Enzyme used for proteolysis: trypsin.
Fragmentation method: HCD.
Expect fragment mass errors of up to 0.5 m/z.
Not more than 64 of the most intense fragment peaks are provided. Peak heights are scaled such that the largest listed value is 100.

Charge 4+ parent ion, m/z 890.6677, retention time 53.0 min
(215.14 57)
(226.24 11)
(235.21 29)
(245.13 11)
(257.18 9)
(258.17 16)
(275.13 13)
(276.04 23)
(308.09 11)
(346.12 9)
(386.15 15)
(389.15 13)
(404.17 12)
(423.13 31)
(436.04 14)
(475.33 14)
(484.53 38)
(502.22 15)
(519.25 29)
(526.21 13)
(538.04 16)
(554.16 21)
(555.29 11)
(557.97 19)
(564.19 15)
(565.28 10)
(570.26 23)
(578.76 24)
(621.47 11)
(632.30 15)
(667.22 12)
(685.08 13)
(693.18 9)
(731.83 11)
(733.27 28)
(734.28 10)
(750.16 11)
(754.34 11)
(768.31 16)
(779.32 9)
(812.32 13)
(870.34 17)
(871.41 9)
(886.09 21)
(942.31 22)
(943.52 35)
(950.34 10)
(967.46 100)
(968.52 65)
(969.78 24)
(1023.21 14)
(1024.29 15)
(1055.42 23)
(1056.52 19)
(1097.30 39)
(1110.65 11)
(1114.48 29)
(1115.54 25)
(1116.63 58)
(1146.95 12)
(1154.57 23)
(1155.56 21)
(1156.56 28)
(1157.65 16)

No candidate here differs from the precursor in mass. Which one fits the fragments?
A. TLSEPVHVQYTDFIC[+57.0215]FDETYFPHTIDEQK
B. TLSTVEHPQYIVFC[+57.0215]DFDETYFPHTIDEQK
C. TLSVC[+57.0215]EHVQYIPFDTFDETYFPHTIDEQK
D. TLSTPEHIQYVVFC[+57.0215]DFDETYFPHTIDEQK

Which one? B, TLSTVEHPQYIVFC[+57.0215]DFDETYFPHTIDEQK.

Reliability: near certain
Peaks accounted for: 275.13 [y2] | 404.17 [y3] | 519.25 [y4] | 632.30 [y5] | 733.27 [y6] | 870.34 [y7] | 967.46 [y8] | 484.53 [y8++] | 1114.48 [y9] | 557.97 [y9++] | 754.34 [y12++] | 1023.21 [y16++] | 215.14 [b2] | 502.22 [b5] | 768.31 [b7] | 1156.56 [b10] | 578.76 [b10++] | 685.08 [b12++] | 969.78 [b16++] | 257.18 [y2-H2O] | 258.17 [y2-NH3] | 734.28 [y6 isotope] | 871.41 [y7 isotope] | 968.52 [y8 isotope] | 1115.54 [y9 isotope] | 1157.65 [b10 isotope]